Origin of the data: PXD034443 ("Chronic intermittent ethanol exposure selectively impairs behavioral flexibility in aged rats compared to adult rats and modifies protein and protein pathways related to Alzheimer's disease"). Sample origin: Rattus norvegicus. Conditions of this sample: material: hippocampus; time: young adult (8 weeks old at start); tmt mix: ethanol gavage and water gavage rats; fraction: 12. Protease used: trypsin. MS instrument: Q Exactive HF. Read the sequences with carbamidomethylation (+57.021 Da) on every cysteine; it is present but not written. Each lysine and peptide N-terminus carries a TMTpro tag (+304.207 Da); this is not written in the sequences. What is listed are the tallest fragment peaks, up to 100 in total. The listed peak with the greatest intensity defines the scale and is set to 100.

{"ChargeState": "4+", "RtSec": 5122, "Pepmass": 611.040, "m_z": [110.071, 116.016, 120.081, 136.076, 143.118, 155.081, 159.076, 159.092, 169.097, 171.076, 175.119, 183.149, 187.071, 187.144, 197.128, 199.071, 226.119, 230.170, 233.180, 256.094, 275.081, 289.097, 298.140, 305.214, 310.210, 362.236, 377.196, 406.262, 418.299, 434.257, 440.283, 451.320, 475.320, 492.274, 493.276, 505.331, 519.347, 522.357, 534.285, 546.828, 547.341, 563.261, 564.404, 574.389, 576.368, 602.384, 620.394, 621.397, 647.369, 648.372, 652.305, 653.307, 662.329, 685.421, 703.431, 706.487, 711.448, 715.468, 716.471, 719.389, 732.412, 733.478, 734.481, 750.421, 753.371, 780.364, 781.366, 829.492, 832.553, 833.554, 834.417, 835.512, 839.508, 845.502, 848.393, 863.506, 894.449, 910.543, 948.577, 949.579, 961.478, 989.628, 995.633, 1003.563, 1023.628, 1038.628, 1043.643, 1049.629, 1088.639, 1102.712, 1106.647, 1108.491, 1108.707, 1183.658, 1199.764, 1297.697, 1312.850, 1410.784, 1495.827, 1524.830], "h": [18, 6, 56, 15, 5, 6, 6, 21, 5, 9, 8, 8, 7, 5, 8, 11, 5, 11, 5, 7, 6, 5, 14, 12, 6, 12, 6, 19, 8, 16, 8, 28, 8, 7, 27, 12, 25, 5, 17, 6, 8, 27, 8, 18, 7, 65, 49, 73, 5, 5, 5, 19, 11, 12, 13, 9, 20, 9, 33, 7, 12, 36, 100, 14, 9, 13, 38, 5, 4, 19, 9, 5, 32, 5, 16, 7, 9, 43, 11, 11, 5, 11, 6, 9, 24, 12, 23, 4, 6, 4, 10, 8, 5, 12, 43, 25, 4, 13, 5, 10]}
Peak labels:
* 120.081 = F immonium
* 563.261 = y5
* 519.347 = a2
* 406.262 = a1
* 848.393 = y8
* 434.257 = b1
* 305.214 = whole tag
* 662.329 = y6
* 834.417 = b5
* 547.341 = b2
* 175.119 = y1
* 1108.491 = b7
* 719.389 = b4
* 576.368 = a3
* 377.196 = y3
* 961.478 = y9
Shortlist:
1) ELGDDCNFGPALGEVGEAMR	99%
PTMs: only the fixed ones
Elemental formula: C96[13C]7H162N26[15N]2O36S2
Theoretical neutral mass: 2440.1324 Da
Bond coverage: 11 of 19
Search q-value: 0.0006
Species: Rattus norvegicus
Observed mass: 2440.131 Da